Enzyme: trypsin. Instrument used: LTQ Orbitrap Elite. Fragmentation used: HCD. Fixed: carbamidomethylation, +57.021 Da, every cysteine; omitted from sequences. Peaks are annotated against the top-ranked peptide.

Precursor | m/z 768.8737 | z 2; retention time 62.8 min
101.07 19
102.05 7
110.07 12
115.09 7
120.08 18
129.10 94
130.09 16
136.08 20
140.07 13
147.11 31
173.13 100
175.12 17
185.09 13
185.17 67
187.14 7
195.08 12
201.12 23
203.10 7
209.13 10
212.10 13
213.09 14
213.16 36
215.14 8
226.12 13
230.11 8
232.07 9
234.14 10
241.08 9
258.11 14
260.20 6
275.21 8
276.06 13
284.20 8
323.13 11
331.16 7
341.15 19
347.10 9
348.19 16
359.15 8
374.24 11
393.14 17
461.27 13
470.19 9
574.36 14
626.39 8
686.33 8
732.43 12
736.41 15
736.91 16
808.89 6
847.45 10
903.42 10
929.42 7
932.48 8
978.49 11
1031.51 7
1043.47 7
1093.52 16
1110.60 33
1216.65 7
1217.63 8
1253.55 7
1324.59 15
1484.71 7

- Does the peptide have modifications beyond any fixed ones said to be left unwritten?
  No, none to report.

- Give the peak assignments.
  y1 147.11, y2 234.14, y3 348.19, y4 461.27, y5 574.36, y7 732.43, y8 847.45, y9 978.49, y10 1093.52, y11 1253.55, y12 1324.59, b2 213.16, b3 284.20, y1-H2O 129.10, y1-NH3 130.09, y3-NH3 331.16, a2 185.17, int. ACD 347.10

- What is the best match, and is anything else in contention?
  LVACDMDGTLLNSK
Certainty: near certain

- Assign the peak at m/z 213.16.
  m/z 213.16 is identified as b2, representing the first 2 residues (LV), charge 1+.

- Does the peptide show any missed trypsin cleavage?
  There are none.

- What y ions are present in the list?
  y1, y2, y3, y4, y5, y7, y8, y9, y10, y11 and y12.